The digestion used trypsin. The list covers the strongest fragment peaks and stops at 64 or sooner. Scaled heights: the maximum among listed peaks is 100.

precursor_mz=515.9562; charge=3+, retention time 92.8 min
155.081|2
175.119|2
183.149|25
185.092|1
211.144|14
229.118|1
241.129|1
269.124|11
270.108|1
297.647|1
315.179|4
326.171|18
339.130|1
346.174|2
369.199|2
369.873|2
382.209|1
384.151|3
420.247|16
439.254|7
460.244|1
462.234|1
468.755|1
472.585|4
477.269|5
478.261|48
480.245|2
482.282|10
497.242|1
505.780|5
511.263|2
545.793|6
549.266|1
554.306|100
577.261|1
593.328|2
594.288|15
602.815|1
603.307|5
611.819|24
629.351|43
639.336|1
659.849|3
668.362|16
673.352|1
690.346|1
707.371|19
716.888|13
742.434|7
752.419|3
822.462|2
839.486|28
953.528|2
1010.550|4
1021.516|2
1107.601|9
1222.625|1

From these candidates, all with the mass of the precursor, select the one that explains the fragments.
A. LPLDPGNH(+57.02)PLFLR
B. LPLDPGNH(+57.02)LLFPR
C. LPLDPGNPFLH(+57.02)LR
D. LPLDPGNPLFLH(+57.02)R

The peptide is LPLDPGNPLFLH(+57.02)R (D). Match counts for b and y ions: 17 for A, 17 for B, 19 for C and 22 for D.

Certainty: 90%
What each peak is: int. PG (155.081), y1 (175.119), a2 (183.149), b2 (211.144), int. LD (229.118), int. PGN (269.124), int. DPG (270.108), y4²⁺ (315.179), int. PLD (326.171), y2 (369.199), int. GNPL (382.209), int. DPGN (384.151), y6²⁺ (420.247), b4 (439.254), y7-NH3²⁺ (468.755), y7²⁺ (477.269), y12³⁺ (478.261), int. PLDPG (480.245), y3 (482.282), y8²⁺ (505.780), y9-NH3²⁺ (545.793), y9²⁺ (554.306), b6 (593.328), int. PLDPGN (594.288), y10-H2O²⁺ (602.815), y10-NH3²⁺ (603.307), y10²⁺ (611.819), y4 (629.351), y11-NH3²⁺ (659.849), y11²⁺ (668.362), b7-NH3 (690.346), b7 (707.371), y12²⁺ (716.888), y5 (742.434), y6-NH3 (822.462), y6 (839.486), y7 (953.528), y8 (1010.550), y9 (1107.601), y10 (1222.625)